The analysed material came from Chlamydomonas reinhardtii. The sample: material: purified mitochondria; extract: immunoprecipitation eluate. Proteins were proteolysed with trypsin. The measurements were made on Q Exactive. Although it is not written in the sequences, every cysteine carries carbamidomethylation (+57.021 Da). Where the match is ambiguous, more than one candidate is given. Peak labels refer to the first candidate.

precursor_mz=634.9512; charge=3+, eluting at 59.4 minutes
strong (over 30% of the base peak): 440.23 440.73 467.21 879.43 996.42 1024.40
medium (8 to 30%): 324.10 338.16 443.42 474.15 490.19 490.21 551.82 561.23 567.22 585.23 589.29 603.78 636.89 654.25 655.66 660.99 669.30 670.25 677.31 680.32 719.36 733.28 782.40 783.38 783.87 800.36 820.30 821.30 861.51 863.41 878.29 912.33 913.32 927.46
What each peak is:
440.23 y7^2
561.23 b10^2
567.22 int. YKDC
669.30 y5
733.28 b7-18
879.43 y7
1024.40 b9
First choice: GDGDYKDCIPLFESMR (prob. 60%)
Neutral mass: 1901.832 Da